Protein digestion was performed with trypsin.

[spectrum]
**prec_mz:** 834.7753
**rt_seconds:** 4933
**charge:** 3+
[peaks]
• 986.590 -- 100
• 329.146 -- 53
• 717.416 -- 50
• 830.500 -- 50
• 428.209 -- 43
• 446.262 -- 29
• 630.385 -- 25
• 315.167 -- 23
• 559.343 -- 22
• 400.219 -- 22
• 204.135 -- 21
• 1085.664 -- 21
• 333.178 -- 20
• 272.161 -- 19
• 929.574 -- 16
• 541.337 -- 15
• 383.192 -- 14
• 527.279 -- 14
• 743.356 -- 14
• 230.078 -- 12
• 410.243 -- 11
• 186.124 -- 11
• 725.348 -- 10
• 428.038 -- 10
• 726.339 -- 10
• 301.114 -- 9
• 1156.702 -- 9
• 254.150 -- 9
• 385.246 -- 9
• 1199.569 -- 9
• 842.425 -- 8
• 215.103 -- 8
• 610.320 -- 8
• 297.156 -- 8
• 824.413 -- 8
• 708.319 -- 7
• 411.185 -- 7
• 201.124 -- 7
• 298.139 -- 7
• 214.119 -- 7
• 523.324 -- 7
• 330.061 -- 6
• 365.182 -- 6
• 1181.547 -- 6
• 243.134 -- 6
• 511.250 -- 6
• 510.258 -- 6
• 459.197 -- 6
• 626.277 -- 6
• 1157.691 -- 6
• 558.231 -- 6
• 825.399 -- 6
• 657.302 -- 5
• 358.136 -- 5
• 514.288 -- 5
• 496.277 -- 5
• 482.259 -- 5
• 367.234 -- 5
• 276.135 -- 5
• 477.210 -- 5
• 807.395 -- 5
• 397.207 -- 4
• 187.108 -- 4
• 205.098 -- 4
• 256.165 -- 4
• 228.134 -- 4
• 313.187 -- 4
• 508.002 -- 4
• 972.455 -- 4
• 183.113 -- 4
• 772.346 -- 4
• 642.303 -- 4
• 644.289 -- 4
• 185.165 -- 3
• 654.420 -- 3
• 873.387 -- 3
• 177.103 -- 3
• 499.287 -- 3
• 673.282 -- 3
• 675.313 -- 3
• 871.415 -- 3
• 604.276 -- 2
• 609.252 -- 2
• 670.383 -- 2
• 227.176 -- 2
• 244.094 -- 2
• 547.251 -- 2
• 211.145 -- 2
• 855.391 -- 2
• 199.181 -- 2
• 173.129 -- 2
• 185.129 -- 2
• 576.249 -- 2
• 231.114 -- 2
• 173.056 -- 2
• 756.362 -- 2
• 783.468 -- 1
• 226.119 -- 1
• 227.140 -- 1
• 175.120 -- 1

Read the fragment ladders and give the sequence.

Precursor neutral mass is 2501.304 Da (m/z 834.7753, charge state 3+).

y series read C-terminus first; origin at water plus a proton (19.018):
y2 204.135: +185.117 = possibly G + K (order not shown)
y3 333.178: +129.043 = E
y4 446.262: +113.084 = L/I
y5 559.343: +113.081 = L/I
y6 630.385: +71.042 = A
y7 717.416: +87.031 = S
y8 830.500: +113.084 = L/I
y9 929.574: +99.074 = V
y10 986.590: +57.016 = G
y11 1085.664: +99.074 = V
y12 1156.702: +71.038 = A
From the final y ion to the full peptide (MH+): 1345.61 = a stretch of undetermined residues

Starting from a proton (1.007), the b series reads from the N-terminus:
b2 215.103: +214.096 = possibly D + V (order not shown)
b3 329.146: +114.043 = N
b4 428.209: +99.063 = V
b5 527.279: +99.070 = V
b6 642.303: +115.024 = D
b7 743.356: +101.053 = T
b8 842.425: +99.069 = V
b? 1199.569: +357.144 = a stretch of undetermined residues

Between the cleavages of b 1199.569 and y 1156.702, by the precursor mass: 147.05 = F

Result: (214.096 Da)NVVDTV(357.144 Da)FAVGVLSALLE(185.117 Da), incomplete where a mass is shown. I and L are not distinguished.

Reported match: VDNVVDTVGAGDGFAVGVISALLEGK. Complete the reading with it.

214.096 Da is VD, whose residues add up to 214.095.
357.144 Da is GAGDG, whose residues add up to 357.128.
185.117 Da is GK, whose residues add up to 185.116.
Total: 2501.301 Da calculated, 2501.304 Da from the precursor.

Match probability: 99%
Fragment matches:
ion	m/z
int. GD	173.056
int. TV-CO	173.129
int. GF-CO	177.103
int. TV-H2O	183.113
int. AL	185.129
y2-H2O	186.124
a2	187.108
int. LL-CO	199.181
int. TV	201.124
y2	204.135
int. GF	205.098
int. NV	214.119
b2	215.103
int. LL	227.176
int. VGA	228.134
int. DN	230.078
int. LE	243.134
int. AGD	244.094
int. ISA-H2O	254.150
int. VGV	256.165
int. ISA	272.161
int. GFA	276.135
int. GAGD	301.114
int. NVV	313.187
y3-H2O	315.167
b3	329.146
y3	333.178
int. ISAL	385.246
a4	400.219
b4-NH3	411.185
b4	428.209
y4	446.262
a5	499.287
b5-NH3	510.258
b5	527.279
y5-H2O	541.337
y5	559.343
y6	630.385
b6	642.303
y7	717.416
b7-H2O	725.348
b7-NH3	726.339
b7	743.356
b8-H2O	824.413
b8-NH3	825.399
y8	830.500
b8	842.425
y9	929.574
y10	986.590
y11	1085.664
y12	1156.702
b13-H2O	1181.547
b13	1199.569